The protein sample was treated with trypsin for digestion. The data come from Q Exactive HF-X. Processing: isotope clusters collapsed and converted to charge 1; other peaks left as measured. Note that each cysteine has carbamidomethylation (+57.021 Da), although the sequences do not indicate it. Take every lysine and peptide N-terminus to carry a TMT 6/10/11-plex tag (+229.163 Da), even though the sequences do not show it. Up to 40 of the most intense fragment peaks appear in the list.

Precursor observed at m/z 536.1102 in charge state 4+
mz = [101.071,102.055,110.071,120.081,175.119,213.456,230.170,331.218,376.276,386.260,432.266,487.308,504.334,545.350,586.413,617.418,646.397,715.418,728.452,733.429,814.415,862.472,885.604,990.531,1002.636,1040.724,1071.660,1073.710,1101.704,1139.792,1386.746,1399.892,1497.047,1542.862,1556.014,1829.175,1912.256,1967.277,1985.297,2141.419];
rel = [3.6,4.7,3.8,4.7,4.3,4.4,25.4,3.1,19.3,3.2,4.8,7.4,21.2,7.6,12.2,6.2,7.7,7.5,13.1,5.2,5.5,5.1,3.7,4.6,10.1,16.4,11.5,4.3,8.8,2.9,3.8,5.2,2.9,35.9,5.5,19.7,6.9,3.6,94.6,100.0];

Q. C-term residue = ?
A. Lysine, written K.

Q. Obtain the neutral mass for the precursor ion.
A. Applying (m/z − 1.00728) × 4 yields 2140.412 Da.

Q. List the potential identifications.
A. {"TNTVKVPKPIK": 0.98}

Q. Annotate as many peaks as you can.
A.
tag ion	230.170
b1	331.218
y1	376.276
y3	586.413
b5	1002.636
y5	1040.724
a6	1073.710
b6	1101.704
y6	1139.792
y7	1497.047
b8	1556.014
precursor	2141.419